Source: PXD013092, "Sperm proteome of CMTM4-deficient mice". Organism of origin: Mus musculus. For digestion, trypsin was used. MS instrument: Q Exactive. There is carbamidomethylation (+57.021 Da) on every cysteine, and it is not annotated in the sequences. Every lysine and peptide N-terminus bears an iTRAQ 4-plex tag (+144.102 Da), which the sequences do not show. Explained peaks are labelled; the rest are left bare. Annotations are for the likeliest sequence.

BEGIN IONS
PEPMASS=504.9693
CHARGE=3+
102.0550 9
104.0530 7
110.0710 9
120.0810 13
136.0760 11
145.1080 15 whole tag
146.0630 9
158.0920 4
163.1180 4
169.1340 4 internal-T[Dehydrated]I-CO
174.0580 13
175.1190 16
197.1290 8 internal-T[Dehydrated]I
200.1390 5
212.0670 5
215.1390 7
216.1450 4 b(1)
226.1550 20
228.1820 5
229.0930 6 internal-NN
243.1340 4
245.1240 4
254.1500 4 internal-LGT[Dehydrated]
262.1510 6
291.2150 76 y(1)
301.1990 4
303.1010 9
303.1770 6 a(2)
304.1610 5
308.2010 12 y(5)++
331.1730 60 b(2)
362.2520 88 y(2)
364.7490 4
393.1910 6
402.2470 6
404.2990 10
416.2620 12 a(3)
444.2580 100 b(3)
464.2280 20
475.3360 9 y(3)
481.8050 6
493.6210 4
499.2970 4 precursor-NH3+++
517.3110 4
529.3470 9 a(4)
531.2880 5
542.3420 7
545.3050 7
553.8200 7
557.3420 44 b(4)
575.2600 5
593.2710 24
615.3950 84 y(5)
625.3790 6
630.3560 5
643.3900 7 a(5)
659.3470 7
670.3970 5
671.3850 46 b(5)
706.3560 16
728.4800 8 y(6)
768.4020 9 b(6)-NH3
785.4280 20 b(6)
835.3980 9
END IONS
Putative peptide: ADLINNLGT[Dehydrated]IAK, 0.90
PTMs: dehydration on T9
Precursor error: -3.6 ppm
Backbone bonds with an ion: 10 of 11
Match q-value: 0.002
Observed mass: 1511.886 Da